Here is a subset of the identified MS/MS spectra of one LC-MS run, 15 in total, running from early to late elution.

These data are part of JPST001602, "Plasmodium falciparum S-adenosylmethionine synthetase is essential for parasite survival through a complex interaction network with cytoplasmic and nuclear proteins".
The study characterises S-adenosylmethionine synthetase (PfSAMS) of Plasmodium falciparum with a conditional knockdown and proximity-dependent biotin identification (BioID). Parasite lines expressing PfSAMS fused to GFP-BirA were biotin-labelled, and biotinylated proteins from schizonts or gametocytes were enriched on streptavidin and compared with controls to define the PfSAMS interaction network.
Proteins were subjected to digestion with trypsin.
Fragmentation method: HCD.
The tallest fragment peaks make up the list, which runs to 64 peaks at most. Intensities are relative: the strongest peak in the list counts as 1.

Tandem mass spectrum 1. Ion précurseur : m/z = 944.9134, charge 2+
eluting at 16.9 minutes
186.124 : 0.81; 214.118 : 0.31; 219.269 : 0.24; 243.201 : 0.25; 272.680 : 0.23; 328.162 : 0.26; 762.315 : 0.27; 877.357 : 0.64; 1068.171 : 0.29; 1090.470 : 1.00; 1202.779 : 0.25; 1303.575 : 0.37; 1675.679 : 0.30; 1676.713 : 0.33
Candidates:
1. NVNEENVNVDQDNEEK | good, 90%
Peak identities:
762.315,y6
877.357,y7
1090.470,y9
1303.575,y11
1675.679,y14
214.118,b2
328.162,b3
186.124,a2

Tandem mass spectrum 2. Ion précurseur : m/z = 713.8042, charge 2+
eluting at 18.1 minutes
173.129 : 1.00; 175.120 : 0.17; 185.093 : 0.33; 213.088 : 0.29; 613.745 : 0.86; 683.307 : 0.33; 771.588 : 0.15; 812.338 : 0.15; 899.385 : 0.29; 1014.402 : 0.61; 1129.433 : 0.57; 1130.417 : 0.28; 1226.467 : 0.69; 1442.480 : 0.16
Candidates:
1. SIPDDSEESYER | firm, 99%
Peak identities:
175.120,y1
683.307,y5
812.338,y6
899.385,y7
1014.402,y8
1129.433,y9
1226.467,y10
613.745,y10²⁺
173.129,a2
185.093,PD-CO internal
213.088,PD internal

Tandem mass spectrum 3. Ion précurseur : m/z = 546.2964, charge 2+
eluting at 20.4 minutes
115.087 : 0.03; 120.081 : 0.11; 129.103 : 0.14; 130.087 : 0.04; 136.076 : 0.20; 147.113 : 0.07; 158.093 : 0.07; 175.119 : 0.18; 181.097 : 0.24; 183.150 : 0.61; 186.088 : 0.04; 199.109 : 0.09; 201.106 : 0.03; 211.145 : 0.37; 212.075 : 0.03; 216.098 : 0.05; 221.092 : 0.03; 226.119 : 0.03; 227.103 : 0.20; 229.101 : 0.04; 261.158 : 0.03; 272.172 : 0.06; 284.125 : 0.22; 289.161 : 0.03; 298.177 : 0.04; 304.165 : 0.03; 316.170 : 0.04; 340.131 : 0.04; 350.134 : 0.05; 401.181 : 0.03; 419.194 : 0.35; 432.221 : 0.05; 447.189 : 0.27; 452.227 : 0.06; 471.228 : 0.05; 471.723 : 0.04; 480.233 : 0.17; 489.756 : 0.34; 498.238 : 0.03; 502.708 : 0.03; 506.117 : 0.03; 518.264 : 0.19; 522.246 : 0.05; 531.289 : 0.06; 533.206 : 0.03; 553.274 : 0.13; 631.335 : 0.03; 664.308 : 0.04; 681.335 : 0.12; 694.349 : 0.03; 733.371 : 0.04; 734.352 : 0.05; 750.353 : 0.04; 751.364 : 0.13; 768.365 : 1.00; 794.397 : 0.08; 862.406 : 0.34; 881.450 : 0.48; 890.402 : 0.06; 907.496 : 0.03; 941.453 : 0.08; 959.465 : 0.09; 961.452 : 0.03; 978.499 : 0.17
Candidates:
1. LPISQTYNR | firm, 99%
Peak identities:
175.119,y1
289.161,y2
452.227,y3
553.274,y4
681.335,y5
768.365,y6
881.450,y7
978.499,y8
489.756,y8²⁺
211.145,b2
158.093,y1-NH3
664.308,y5-NH3
750.353,y6-H2O
432.221,y7-H2O²⁺
183.150,a2
216.098,SQ internal
298.177,PIS internal
136.076,imm Y

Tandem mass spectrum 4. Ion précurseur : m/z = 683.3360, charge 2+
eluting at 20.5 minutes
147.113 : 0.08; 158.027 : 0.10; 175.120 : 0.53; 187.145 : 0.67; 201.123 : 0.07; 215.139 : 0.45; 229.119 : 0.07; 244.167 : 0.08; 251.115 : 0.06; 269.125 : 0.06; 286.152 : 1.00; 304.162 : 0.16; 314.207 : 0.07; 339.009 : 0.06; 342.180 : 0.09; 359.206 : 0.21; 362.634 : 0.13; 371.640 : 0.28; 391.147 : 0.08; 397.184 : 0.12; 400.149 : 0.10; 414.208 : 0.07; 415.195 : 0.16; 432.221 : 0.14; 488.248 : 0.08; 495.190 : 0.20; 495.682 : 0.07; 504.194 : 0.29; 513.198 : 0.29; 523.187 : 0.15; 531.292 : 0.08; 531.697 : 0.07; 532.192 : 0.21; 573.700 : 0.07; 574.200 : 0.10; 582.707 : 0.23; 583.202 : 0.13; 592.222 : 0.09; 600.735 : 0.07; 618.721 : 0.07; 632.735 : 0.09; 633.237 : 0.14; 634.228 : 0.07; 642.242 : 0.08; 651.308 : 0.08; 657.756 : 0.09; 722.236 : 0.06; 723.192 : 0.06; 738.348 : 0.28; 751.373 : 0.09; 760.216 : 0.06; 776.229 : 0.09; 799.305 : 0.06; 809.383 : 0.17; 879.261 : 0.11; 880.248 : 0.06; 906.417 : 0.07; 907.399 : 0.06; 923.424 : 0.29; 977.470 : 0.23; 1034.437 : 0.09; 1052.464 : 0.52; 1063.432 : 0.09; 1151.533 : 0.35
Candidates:
1. TLVENASYEPSR | firm, 99%
Peak identities:
175.120,y1
359.206,y3
488.248,y4
651.308,y5
738.348,y6
809.383,y7
923.424,y8
1052.464,y9
1151.533,y10
215.139,b2
314.207,b3
342.180,y3-NH3
187.145,a2

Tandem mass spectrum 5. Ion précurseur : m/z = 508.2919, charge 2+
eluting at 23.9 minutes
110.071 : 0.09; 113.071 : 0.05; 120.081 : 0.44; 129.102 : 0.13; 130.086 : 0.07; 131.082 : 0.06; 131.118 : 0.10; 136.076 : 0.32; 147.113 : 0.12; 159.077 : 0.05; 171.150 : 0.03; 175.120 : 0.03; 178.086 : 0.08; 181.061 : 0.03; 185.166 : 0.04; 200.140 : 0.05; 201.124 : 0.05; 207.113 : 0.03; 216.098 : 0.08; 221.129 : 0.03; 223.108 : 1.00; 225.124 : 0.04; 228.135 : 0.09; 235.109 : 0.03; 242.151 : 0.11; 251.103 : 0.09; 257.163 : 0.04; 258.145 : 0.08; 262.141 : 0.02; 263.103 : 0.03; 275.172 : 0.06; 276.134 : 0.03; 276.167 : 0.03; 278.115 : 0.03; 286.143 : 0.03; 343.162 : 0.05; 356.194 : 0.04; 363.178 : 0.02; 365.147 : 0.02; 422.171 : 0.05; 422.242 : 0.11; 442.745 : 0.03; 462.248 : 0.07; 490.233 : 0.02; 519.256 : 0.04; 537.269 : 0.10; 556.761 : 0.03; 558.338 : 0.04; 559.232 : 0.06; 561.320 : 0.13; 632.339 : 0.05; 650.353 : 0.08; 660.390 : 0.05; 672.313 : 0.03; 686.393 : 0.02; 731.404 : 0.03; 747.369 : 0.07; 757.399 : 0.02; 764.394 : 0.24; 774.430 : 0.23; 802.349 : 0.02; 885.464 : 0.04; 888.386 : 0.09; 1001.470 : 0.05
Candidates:
1. LQNVVVMGR | good, 90%
Peak identities:
175.120,y1
363.178,y3
462.248,y4
561.320,y5
660.390,y6
774.430,y7
242.151,b2
356.194,b3
757.399,y7-NH3
885.464,y8-NH3
225.124,b2-NH3
Likely co-fragmented peptide: GTFSQLSELHC(+57.02)DK (3+), giving y1 147.113, b2 159.077, y2 262.141, y3 422.171, y4 559.232, y5 672.313, y7 888.386, y8 1001.470

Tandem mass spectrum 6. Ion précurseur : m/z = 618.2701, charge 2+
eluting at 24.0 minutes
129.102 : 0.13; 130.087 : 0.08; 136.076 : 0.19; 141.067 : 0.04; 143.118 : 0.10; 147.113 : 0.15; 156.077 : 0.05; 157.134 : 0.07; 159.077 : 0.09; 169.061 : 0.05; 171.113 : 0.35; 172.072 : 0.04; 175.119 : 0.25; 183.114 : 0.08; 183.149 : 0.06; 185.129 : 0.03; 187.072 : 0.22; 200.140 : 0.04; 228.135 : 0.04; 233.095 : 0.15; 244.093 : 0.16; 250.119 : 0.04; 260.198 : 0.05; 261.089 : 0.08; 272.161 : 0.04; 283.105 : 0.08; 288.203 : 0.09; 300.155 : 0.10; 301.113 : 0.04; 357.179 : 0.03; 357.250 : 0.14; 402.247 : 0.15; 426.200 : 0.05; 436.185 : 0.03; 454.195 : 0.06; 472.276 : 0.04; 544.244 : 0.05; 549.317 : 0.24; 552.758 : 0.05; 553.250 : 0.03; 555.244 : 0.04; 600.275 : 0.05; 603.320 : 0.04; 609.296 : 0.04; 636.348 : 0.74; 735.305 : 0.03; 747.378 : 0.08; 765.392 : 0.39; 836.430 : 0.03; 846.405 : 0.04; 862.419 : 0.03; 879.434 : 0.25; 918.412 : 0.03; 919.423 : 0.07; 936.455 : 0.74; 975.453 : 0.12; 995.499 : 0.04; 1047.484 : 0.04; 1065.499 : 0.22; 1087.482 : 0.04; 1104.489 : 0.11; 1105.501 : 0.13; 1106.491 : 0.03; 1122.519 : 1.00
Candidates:
1. MEEDQMDPLK | good, 90%
Peak identities:
147.113,y1
260.198,y2
357.250,y3
472.276,y4
603.320,y5
846.405,y7
975.453,y8
1104.489,y9
552.758,y9²⁺
261.089,b2
129.102,y1-H2O
130.087,y1-NH3
1087.482,y9-NH3
544.244,y9-NH3²⁺
233.095,a2
1105.501,y9 M+1
Likely co-fragmented peptide: IGEGNESFNIR (2+), giving b2 171.113, y1 175.119, y2 288.203, b3 300.155, b4 357.179, y3 402.247, y4 549.317, y5 636.348, y6 765.392, y7 879.434, y8 936.455, y9 1065.499, y10 1122.519

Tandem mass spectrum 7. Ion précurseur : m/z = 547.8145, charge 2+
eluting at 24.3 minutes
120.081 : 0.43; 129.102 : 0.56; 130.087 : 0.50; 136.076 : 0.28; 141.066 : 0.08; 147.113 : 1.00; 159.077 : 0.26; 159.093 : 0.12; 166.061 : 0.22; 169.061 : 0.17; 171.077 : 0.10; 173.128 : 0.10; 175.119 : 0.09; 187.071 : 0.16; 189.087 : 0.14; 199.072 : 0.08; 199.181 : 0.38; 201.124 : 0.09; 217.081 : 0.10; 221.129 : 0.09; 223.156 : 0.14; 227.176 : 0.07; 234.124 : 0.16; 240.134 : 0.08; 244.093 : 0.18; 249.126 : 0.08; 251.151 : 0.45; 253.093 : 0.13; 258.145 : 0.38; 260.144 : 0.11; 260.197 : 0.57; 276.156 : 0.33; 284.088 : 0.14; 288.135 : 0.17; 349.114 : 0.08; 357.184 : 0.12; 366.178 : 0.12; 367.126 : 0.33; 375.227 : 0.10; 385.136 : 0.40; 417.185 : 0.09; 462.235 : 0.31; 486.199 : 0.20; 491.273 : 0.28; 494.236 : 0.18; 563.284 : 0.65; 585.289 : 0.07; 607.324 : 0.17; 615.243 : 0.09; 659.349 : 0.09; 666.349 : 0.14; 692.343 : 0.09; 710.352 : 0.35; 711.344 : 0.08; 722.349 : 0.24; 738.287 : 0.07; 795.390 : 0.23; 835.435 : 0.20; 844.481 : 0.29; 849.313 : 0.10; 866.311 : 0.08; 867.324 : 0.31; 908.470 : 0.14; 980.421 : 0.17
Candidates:
1. LHDQIIDIK | firm, 99%
Peak identities:
147.113,y1
260.197,y2
375.227,y3
844.481,y7
491.273,y8²⁺
251.151,b2
366.178,b3
494.236,b4
607.324,b5
835.435,b7
129.102,y1-H2O
130.087,y1-NH3
223.156,a2

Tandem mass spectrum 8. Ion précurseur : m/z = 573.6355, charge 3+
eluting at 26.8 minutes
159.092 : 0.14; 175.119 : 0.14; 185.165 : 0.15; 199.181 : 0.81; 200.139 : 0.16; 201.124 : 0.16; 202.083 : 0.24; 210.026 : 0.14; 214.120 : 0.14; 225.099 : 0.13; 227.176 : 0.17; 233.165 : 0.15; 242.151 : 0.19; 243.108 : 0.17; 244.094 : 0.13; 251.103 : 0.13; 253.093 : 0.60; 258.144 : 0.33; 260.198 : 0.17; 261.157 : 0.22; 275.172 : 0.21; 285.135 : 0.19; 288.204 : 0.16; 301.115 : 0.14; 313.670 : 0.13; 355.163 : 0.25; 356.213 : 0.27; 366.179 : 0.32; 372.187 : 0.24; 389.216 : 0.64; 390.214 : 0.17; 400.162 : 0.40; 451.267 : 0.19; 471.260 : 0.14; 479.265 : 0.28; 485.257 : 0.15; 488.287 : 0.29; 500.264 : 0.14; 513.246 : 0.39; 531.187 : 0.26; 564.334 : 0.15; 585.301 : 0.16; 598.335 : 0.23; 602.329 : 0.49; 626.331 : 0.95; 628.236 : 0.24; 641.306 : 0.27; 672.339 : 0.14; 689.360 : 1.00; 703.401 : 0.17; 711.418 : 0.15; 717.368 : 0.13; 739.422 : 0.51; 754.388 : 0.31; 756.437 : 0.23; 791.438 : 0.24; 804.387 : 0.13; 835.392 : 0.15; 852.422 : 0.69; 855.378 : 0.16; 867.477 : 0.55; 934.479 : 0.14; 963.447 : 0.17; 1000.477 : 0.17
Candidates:
1. IIDHFLQYSNVNQK | firm, 99%
Peak identities:
275.172,y2
389.216,y3
488.287,y4
602.329,y5
689.360,y6
852.422,y7
227.176,b2
479.265,b4
626.331,b5
313.670,b5²⁺
739.422,b6
867.477,b7
258.144,y2-NH3
372.187,y3-NH3
471.260,y4-NH3
585.301,y5-NH3
672.339,y6-NH3
835.392,y7-NH3
963.447,y8-NH3
199.181,a2
451.267,a4
598.335,a5
711.418,a6
202.083,SN internal
214.120,NV internal
225.099,DH-CO internal
242.151,LQ internal
243.108,NQ internal
251.103,YS internal
253.093,DH internal
285.135,HF internal
366.179,IDH internal
400.162,DHF internal
513.246,IDHF internal

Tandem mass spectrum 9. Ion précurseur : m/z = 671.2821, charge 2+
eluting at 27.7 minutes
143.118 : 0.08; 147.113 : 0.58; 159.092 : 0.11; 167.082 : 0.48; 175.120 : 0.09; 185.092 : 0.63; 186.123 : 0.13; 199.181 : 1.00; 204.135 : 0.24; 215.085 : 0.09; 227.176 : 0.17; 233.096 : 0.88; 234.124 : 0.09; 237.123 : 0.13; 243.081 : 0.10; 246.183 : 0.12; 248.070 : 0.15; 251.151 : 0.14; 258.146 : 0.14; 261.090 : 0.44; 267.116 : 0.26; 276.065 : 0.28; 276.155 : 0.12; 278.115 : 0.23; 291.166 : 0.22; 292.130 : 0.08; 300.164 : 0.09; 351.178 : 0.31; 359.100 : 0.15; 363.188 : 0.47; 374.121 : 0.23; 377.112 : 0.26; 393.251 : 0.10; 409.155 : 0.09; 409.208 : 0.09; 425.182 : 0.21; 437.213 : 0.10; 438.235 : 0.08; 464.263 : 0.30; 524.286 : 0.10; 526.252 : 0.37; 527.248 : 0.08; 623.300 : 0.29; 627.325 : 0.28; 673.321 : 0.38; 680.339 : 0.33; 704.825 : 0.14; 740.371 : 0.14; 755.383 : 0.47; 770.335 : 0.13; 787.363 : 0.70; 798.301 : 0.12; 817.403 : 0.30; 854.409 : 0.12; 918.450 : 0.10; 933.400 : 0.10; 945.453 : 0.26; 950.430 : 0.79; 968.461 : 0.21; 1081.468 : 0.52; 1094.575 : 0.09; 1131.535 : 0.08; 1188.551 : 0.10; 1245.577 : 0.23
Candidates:
1. EMMYNFYSEK | firm, 99%
Peak identities:
147.113,y1
276.155,y2
363.188,y3
526.252,y4
673.321,y5
787.363,y6
950.430,y7
1081.468,y8
261.090,b2
258.146,y2-H2O
770.335,y6-NH3
933.400,y7-NH3
243.081,b2-H2O
374.121,b3-H2O
798.301,b6-H2O
233.096,a2
409.155,MYN internal
425.182,YNF internal
Likely co-fragmented peptide: IIC(+57.02)DTYGGWGAHGGGAFSGK (3+), giving y2 204.135, b2 227.176, y3 291.166, y4 438.235, y8 680.339, y11 945.453, y12 1131.535, y13 1188.551, y14 1245.577

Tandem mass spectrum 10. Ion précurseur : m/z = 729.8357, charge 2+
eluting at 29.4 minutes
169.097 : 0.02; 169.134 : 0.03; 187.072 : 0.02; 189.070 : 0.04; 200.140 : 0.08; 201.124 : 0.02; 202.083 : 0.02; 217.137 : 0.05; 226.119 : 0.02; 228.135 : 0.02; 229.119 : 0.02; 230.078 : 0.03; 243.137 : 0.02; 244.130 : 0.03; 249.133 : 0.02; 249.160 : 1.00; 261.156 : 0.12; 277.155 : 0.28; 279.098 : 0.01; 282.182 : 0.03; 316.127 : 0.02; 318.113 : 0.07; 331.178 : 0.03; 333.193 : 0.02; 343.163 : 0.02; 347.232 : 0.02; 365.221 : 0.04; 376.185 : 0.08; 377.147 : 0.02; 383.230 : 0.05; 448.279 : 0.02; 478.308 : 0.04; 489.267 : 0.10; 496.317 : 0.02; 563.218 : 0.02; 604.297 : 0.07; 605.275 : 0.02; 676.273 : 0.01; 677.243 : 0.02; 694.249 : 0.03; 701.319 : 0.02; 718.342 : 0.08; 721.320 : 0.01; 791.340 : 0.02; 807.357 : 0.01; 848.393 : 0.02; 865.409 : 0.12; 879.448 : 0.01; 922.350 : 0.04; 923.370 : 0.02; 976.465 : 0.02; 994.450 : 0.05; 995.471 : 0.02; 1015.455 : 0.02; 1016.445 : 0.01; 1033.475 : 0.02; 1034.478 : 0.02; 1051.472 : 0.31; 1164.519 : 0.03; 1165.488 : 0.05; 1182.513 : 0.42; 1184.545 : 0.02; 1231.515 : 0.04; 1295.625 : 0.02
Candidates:
1. YIMGEFNDLDNK | firm, 99%
Peak identities:
261.156,y2
376.185,y3
489.267,y4
604.297,y5
718.342,y6
865.409,y7
994.450,y8
1051.472,y9
1182.513,y10
277.155,b2
244.130,y2-NH3
1165.488,y10-NH3
249.160,a2
721.320,parent-NH3²⁺
187.072,GE internal
189.070,MG internal
201.124,DL-CO internal
202.083,ND-CO internal
229.119,DL internal
230.078,ND internal
318.113,MGE internal
343.163,NDL internal
377.147,FND internal

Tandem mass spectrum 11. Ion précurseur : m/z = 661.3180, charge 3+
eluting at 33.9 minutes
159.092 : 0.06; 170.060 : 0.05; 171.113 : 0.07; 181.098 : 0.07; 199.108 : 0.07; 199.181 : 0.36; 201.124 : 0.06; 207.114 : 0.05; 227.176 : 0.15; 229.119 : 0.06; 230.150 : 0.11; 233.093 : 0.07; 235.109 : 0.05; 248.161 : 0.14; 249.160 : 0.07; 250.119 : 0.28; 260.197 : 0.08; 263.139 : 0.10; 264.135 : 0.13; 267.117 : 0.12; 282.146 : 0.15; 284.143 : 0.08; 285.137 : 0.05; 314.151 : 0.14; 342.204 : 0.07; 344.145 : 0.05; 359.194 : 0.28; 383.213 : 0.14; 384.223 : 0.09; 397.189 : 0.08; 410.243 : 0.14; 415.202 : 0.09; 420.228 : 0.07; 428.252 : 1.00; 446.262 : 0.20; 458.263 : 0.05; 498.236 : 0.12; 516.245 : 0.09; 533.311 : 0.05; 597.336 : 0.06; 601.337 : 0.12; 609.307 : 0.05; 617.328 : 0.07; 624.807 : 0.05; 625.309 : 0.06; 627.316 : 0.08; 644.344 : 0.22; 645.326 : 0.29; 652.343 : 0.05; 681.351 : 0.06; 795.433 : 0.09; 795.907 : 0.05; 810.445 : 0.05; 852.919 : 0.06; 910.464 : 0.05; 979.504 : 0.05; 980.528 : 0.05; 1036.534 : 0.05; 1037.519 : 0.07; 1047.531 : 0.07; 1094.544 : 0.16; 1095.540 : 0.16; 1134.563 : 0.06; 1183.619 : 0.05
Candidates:
1. NYDDLLSNHDYVIC(+57.02)LK | good, 90%
Peak identities:
260.197,y2
420.228,y3
533.311,y4
910.464,y7
1047.531,y8
624.807,y10²⁺
681.351,y11²⁺
852.919,y14²⁺
250.119,a2
625.309,y10²⁺ M+1

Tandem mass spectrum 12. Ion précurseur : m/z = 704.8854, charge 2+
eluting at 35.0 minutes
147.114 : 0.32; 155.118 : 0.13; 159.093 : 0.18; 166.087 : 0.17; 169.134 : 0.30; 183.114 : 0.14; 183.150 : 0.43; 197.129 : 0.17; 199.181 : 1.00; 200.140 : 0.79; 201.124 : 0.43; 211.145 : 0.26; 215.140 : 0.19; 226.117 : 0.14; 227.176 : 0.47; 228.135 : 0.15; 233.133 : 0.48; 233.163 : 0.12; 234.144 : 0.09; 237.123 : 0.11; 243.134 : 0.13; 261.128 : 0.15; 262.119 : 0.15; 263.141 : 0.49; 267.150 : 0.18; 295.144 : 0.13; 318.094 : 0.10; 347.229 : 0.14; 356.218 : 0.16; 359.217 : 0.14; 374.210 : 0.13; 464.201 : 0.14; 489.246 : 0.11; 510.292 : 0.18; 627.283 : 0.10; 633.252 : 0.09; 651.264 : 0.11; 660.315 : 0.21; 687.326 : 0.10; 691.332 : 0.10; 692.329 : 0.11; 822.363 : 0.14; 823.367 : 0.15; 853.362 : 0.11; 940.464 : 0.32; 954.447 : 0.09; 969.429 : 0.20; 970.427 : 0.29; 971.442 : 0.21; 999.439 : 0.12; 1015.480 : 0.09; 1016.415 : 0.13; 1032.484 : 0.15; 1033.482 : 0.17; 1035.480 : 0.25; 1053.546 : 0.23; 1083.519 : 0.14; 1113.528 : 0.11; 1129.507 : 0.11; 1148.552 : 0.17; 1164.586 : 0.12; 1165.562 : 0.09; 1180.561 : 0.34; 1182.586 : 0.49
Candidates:
1. LIELSDDIYSLK | firm, 99%
Peak identities:
147.114,y1
347.229,y3
510.292,y4
940.464,y8
1053.546,y9
1182.586,y10
227.176,b2
356.218,b3
1164.586,y10-H2O
1165.562,y10-NH3
199.181,a2
318.094,SDD internal

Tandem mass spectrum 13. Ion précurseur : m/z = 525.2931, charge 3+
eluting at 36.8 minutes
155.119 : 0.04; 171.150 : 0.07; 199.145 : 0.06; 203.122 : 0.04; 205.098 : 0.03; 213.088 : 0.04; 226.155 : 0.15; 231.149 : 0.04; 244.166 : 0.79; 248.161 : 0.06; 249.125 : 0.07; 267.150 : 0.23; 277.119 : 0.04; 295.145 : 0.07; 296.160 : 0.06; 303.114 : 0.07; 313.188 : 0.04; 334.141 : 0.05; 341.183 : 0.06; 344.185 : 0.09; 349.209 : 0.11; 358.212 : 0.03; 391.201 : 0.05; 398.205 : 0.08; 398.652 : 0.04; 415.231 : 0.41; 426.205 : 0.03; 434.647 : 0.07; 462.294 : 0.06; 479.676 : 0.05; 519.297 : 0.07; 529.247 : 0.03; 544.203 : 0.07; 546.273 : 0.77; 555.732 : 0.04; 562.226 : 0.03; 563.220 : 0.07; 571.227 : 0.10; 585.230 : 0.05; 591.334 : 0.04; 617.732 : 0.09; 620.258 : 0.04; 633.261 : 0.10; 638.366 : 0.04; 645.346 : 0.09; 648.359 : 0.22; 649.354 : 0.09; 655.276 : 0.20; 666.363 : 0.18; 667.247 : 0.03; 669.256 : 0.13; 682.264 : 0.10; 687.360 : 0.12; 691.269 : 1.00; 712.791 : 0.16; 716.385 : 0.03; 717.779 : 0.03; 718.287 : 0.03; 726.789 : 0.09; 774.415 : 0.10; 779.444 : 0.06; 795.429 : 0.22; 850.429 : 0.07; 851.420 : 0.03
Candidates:
1. KNYIFIFGEITTK | good, 90%
Peak identities:
248.161,y2
349.209,y3
462.294,y4
591.334,y5
648.359,y6
795.429,y7
519.297,b4
666.363,b5
779.444,b6
638.366,a5

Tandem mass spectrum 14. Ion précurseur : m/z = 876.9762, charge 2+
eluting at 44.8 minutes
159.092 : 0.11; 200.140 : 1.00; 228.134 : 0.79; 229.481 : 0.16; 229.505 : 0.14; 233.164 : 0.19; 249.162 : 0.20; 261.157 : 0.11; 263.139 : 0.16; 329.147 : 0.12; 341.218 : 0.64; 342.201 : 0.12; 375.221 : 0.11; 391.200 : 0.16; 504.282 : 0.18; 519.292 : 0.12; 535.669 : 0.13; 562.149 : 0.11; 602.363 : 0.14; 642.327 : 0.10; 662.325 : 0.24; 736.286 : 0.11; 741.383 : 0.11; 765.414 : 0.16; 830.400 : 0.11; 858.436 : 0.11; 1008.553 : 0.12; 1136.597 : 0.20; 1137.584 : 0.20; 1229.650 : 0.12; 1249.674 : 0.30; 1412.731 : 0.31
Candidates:
1. NILYIEELYNIVEK | good, 90%
Peak identities:
375.221,y3
765.414,y6
1249.674,y10
1412.731,y11
228.134,b2
341.218,b3
504.282,b4
200.140,a2
342.201,IVE internal
391.200,LYN internal

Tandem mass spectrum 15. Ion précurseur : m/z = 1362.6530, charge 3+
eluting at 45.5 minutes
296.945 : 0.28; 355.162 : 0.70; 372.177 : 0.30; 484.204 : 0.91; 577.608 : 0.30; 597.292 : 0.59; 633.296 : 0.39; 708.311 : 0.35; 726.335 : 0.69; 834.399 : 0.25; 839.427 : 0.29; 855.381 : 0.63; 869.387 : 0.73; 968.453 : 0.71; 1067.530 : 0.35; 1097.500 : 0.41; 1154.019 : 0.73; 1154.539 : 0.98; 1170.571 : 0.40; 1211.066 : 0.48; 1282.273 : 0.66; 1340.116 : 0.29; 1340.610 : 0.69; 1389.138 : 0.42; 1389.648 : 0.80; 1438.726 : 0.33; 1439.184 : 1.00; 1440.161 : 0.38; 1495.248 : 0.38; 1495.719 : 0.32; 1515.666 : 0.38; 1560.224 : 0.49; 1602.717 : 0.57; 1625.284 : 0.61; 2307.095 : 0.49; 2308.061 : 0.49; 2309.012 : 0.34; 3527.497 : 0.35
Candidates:
1. ELPQEEIEEIVVEELPIDEHLSSEETTVTEEDTFK | good, 90%
Peak identities:
869.387,y7
1170.571,y10
1515.666,y13
1602.717,y14
2307.095,y20
1154.019,y20²⁺
1389.138,y24²⁺
1495.248,y26²⁺
597.292,b5
726.335,b6
839.427,b7
968.453,b8
1097.500,b9
708.311,b6-H2O
355.162,PQE internal
372.177,EEI internal
484.204,PQEE internal
1389.648,y24²⁺ M+1